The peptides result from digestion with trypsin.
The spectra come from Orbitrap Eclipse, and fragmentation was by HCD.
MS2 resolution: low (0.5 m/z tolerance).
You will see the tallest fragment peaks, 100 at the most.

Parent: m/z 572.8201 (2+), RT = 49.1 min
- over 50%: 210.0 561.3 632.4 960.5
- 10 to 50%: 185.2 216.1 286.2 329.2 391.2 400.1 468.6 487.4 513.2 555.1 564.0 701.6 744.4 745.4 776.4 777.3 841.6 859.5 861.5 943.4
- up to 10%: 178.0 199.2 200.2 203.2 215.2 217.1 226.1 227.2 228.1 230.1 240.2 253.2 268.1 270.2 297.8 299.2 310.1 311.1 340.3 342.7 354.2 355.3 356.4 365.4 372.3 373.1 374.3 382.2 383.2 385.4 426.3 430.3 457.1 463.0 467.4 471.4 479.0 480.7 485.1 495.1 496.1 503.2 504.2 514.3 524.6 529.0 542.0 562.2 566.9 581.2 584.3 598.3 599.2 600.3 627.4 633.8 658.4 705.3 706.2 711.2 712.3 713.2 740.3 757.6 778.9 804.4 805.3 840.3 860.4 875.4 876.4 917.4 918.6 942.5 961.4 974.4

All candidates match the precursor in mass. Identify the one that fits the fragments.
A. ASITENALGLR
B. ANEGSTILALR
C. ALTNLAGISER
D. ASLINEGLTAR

Answer: C, ALTNLAGISER. Tally of matched b and y ions: 2 for A, 2 for B, 16 for C and 1 for D.

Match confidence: 0.99
Annotated peaks: 391.2 y3, 504.2 y4, 561.3 y5, 632.4 y6, 745.4 y7, 859.5 y8, 960.5 y9, 185.2 b2, 286.2 b3, 400.1 b4, 513.2 b5, 584.3 b6, 841.6 b9, 942.5 y9-H2O, 943.4 y9-NH3, 268.1 b3-H2O, 382.2 b4-H2O, 383.2 b4-NH3, 372.3 a4, 564.0 precursor-H2O++, 514.3 b5 iso1, 562.2 y5 iso1, 860.4 y8 iso1, 961.4 y9 iso1